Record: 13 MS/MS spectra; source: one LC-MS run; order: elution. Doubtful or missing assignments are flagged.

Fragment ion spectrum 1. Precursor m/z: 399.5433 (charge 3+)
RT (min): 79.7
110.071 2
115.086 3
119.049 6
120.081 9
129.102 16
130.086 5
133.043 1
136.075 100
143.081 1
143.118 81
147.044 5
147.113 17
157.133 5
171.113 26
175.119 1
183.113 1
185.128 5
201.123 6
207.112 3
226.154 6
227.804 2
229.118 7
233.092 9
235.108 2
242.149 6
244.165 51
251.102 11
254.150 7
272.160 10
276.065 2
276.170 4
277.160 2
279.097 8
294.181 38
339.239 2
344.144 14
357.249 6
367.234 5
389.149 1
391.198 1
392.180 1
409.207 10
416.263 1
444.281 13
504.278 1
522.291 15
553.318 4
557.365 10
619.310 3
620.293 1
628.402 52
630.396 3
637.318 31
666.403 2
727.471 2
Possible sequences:
- AAC[Carbamidomethyl]DLLHQLR: 0.50
- GIEGNSSGHLPK picked at isotope +1: 0.20
Different peptides fit this precursor.
Labelled peaks under the best match: y1 at 175.119, y3 at 416.263, y4 at 553.318, y4++ at 277.160, y5 at 666.403, b2 at 143.081, a2 at 115.086, imm. H at 110.071, imm. C(cam) at 133.043

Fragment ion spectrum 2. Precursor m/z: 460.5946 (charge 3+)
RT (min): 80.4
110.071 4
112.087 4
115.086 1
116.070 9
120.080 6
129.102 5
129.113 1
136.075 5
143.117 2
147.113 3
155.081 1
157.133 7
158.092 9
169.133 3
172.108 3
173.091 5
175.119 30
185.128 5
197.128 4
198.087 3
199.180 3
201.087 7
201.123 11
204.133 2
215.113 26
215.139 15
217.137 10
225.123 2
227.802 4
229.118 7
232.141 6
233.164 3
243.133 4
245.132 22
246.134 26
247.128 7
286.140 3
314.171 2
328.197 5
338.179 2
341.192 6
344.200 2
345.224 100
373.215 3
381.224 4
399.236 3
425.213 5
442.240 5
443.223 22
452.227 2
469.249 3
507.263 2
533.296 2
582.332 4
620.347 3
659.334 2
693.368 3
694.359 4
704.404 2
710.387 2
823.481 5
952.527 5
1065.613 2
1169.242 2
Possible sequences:
- IAELELQLQHGK picked at isotope +1: 0.90
Labelled peaks: y1 at 147.113, y2 at 204.133, y3 at 341.192, y4 at 469.249, y5 at 582.332, y6 at 710.387, y7 at 823.481, y8 at 952.527, y9 at 1065.613, y9++ at 533.296, b2 at 185.128, b3 at 314.171, y1-H2O at 129.102, y4-NH3 at 452.227, y6-NH3 at 693.368, a2 at 157.133, imm. H at 110.071

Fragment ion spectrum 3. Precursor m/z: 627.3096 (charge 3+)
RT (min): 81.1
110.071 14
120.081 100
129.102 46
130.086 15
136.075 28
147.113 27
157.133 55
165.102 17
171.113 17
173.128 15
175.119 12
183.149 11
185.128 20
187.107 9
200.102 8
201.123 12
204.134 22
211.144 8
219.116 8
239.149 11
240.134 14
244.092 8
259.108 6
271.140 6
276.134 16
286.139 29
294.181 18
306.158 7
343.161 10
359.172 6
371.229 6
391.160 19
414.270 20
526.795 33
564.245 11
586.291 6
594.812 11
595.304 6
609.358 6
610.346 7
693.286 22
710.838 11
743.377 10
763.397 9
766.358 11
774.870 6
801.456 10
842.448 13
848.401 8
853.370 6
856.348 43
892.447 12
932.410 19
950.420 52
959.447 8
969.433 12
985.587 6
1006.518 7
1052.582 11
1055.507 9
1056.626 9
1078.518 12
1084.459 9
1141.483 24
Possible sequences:
- ALFQDVQKPSQDEW[Trp->Kynurenin]GK: 0.85
Labelled peaks: y1 at 147.113, y2 at 204.134, y7 at 853.370, y8 at 950.420, y9 at 1078.518, y12++ at 710.838, y13++ at 774.870, y14++ at 848.401, b2 at 185.128, y1-H2O at 129.102, y1-NH3 at 130.086, y2-NH3 at 187.107, y8-H2O at 932.410, y13-NH3++ at 766.358, a2 at 157.133, internal QDV at 343.161, internal FQD at 391.160, imm. F at 120.081

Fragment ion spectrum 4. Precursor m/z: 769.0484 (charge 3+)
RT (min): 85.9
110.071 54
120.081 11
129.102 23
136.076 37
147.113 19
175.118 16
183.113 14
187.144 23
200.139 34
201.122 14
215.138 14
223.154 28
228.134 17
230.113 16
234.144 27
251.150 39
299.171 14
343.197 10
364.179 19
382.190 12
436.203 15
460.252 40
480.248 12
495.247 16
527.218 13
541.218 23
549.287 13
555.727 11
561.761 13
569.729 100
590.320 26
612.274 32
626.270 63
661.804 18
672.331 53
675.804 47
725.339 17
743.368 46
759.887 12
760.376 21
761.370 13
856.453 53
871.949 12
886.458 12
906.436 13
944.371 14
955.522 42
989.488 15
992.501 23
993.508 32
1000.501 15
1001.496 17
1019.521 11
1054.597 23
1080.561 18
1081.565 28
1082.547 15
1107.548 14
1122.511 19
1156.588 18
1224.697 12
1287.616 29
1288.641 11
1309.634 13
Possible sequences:
- SGYQQAASEHGLVVIAPDTSPR + a sodium ion in place of a proton (+21.982 Da) (site open): 0.40
Labelled peaks: y1 at 175.118, y4 at 460.252, y6 at 672.331, y7 at 743.368, y8 at 856.453, y9 at 955.522, y10 at 1054.597, y12 at 1224.697, b9 at 944.371, b10++ at 541.218, b11++ at 569.729, b12++ at 626.270, b13++ at 675.804, b14++ at 725.339, internal AAS at 230.113, imm. H at 110.071, imm. Y at 136.076

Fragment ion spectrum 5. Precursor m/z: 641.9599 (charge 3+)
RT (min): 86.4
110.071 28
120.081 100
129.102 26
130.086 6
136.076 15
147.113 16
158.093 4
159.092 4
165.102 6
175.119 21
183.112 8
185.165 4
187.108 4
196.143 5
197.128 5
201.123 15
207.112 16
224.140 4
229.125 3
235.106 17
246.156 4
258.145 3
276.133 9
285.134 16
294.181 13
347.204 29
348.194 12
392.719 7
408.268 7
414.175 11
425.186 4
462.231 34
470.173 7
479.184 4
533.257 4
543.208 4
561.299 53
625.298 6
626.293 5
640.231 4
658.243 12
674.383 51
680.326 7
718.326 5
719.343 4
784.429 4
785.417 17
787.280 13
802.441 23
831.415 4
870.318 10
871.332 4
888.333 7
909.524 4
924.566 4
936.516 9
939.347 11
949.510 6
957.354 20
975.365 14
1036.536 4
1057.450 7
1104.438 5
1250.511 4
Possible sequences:
- FHEEDETSFQLVDTAR: 0.99
Labelled peaks: y1 at 175.119, y2 at 246.156, y3 at 347.204, y4 at 462.231, y5 at 561.299, y6 at 674.383, y7 at 802.441, y8 at 949.510, y9 at 1036.536, b2 at 285.134, b3 at 414.175, b5 at 658.243, b6 at 787.280, b7 at 888.333, b8 at 975.365, y1-NH3 at 158.093, y3-H2O++ at 165.102, y7-H2O at 784.429, y7-NH3 at 785.417, y7-H2O++ at 392.719, y11-NH3++ at 625.298, b5-H2O at 640.231, b7-H2O at 870.318, b8-H2O at 957.354, b8-H2O++ at 479.184, b9-H2O at 1104.438, internal SF-CO at 207.112, internal SF at 235.106, internal FQ at 276.133, imm. H at 110.071, imm. F at 120.081

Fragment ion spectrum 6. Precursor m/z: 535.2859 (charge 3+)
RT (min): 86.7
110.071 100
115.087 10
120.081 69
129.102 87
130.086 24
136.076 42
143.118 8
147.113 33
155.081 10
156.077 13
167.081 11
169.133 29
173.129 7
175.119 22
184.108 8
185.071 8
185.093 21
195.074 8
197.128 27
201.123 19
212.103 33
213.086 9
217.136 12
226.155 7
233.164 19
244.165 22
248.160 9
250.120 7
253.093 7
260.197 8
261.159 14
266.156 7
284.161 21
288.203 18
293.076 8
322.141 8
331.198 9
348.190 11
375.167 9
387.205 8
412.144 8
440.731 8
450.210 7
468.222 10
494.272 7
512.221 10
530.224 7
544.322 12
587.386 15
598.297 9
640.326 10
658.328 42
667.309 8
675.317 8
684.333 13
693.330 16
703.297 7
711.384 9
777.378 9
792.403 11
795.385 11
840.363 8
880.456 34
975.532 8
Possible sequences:
- NPDVGLKPVW[Trp->Kynurenin]YSPK: 0.40
Labelled peaks: y1 at 147.113, y2 at 244.165, y3 at 331.198, y5 at 684.333, y7 at 880.456, y7++ at 440.731, b2 at 212.103, y1-H2O at 129.102, y1-NH3 at 130.086, y2-H2O at 226.155, y5-NH3 at 667.309, b2-NH3 at 195.074, a2 at 184.108, internal PVW[Trp->Kynurenin] at 387.205, imm. Y at 136.076

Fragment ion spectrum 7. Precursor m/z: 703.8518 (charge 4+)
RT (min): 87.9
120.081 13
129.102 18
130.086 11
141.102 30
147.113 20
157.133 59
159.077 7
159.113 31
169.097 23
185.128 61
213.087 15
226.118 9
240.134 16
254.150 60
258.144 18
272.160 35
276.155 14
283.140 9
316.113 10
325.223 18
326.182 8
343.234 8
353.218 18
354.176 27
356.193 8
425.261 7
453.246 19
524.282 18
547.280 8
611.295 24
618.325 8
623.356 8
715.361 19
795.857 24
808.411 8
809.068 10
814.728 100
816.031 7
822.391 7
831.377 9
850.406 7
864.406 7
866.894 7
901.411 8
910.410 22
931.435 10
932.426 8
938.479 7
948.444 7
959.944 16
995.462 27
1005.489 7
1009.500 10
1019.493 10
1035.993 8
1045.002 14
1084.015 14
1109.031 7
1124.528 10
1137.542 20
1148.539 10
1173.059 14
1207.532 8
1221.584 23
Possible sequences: no reliable match

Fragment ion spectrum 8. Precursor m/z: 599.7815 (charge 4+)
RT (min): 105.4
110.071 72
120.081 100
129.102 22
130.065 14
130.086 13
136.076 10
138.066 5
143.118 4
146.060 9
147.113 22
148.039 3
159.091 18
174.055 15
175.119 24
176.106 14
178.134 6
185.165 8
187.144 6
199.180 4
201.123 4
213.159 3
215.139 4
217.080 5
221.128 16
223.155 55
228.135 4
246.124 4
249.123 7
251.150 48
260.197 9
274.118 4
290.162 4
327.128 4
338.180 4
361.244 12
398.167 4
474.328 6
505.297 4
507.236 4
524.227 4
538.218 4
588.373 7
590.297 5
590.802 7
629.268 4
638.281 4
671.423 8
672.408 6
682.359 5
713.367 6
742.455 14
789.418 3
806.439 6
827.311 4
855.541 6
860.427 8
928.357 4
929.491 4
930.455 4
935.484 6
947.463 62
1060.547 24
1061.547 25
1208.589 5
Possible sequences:
- FTDDDKTDHLSWEW[Dioxidation]NLTIK: 0.90
Labelled peaks: y1 at 147.113, y2 at 260.197, y3 at 361.244, y4 at 474.328, y5 at 588.373, y6 at 806.439, y7 at 935.484, y9 at 1208.589, b2 at 249.123, b9++ at 538.218, b11++ at 638.281, y1-H2O at 129.102, y1-NH3 at 130.086, y6-NH3 at 789.418, b11-H2O++ at 629.268, a2 at 221.128, internal HLS at 338.180, imm. H at 110.071, imm. F at 120.081, imm. W at 159.091

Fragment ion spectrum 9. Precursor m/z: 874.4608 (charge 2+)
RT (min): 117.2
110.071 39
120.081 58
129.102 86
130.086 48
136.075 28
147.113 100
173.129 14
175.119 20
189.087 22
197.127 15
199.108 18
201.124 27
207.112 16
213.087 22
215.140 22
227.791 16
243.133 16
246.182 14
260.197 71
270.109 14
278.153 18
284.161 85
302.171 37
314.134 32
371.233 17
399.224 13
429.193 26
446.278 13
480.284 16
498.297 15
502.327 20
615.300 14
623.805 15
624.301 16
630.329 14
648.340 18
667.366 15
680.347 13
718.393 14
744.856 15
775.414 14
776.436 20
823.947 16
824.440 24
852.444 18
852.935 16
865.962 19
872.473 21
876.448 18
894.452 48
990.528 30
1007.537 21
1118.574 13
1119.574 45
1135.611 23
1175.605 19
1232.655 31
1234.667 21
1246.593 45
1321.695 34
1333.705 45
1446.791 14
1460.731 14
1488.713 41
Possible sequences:
- TPDLSVQLPSADLELK plus a sodium ion in place of a proton (+21.982 Da), site not determined: 0.90
Labelled peaks: y1 at 147.113, y2 at 260.197, y4 at 502.327, y8 at 894.452, y9 at 1007.537, y11 at 1234.667, y12 at 1321.695, y14++ at 775.414, b2 at 199.108, b3 at 314.134, b12 at 1246.593, b14 at 1488.713, y1-H2O at 129.102, y1-NH3 at 130.086, y3-H2O at 371.233, y8-H2O at 876.448, y10-NH3 at 1118.574, a14 at 1460.731

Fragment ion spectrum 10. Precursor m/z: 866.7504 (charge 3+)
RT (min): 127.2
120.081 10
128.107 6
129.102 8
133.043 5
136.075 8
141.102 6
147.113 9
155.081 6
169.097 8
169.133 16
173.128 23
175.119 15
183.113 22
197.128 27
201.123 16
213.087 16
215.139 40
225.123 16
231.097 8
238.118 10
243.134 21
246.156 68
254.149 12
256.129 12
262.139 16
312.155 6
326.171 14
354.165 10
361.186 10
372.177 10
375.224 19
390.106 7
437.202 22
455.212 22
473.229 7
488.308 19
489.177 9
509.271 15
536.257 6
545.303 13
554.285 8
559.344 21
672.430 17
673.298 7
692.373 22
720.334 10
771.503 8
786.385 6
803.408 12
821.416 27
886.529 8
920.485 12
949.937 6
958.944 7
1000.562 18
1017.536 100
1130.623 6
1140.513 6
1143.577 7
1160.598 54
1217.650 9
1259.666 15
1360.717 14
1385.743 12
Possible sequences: unidentified

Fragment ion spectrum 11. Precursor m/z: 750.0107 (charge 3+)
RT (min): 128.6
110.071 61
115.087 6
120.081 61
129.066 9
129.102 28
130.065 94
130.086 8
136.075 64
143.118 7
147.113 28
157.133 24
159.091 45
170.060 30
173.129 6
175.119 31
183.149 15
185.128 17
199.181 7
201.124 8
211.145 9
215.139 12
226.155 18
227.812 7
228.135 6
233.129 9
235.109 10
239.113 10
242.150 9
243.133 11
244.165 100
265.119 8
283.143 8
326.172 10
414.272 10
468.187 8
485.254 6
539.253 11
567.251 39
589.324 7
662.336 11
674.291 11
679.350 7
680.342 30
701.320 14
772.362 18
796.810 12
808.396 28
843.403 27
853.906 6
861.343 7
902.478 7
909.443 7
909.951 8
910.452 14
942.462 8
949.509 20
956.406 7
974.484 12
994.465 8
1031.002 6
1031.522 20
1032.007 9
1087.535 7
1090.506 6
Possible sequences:
- HTDNVIQWLNAM[Oxidation]DEIGLPK and a calcium ion in place of two protons (+37.947 Da), position not fixed by the fragments: 0.90
Labelled peaks: y1 at 147.113, y2 at 244.165, y4 at 414.272, y8 at 956.406, b2 at 239.113, b4 at 468.187, b5 at 567.251, b6 at 680.342, b7 at 808.396, b8 at 994.465, b14++ at 861.343, y1-H2O at 129.102, y1-NH3 at 130.086, y2-H2O at 226.155, b6-H2O at 662.336, a5 at 539.253, imm. H at 110.071, imm. W at 159.091

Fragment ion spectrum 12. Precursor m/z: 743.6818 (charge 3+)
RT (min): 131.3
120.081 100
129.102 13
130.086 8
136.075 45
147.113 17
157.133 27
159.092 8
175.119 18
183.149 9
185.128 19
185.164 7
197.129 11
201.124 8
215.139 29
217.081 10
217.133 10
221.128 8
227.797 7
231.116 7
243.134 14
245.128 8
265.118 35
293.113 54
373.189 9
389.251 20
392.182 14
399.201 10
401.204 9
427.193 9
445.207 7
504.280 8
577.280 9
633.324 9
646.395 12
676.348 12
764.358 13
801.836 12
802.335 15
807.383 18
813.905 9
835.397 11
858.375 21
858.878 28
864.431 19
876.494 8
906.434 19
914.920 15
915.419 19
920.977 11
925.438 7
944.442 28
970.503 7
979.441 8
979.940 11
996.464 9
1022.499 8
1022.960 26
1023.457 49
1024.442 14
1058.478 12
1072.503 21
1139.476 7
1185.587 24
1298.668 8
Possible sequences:
- LASEILMQNWDAAMEDLTR plus a sodium ion in place of a proton (+21.982 Da), site not determined: 0.90
Labelled peaks: y1 at 175.119, y3 at 389.251, y4 at 504.280, y5 at 633.324, y6 at 764.358, y7 at 835.397, y8 at 906.434, y13++ at 801.836, y14++ at 858.375, y15++ at 914.920, y16++ at 979.441, y17++ at 1022.960, y18++ at 1058.478, b2 at 185.128, b4 at 401.204, y8-NH3++ at 445.207, a2 at 157.133, internal LMQ at 373.189, imm. W at 159.092, y13++ isotope at 802.335, y14++ isotope at 858.878, y15++ isotope at 915.419, y16++ isotope at 979.940, y17++ isotope at 1023.457

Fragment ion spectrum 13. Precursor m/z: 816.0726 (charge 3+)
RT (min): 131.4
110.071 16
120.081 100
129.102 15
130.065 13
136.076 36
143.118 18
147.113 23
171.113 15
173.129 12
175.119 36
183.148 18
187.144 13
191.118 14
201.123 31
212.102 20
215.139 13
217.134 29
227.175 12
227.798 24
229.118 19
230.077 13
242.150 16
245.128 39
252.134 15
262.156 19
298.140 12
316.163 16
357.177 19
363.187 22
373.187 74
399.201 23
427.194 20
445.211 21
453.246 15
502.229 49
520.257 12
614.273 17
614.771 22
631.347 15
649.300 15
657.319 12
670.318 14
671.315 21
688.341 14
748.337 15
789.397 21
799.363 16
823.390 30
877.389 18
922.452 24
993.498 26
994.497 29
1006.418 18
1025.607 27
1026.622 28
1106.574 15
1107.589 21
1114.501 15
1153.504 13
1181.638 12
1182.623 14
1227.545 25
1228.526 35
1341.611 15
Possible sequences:
- TGMETEHIVDNILAVSEMLSEK: 0.80
Labelled peaks: y1 at 147.113, y3 at 363.187, y7 at 823.390, y8 at 922.452, y9 at 993.498, y10 at 1106.574, b11 at 1227.545, b11++ at 614.273, y1-H2O at 129.102, imm. H at 110.071, b11++ isotope at 614.771, y9 isotope at 994.497

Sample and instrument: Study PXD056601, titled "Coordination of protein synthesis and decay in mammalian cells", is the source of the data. This one is from Mus musculus. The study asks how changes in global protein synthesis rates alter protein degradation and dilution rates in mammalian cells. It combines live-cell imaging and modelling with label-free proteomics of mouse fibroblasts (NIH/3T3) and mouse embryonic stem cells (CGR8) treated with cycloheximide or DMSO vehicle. Cleavage enzyme: trypsin. Fragmentation: HCD; instrument: Orbitrap Exploris 480.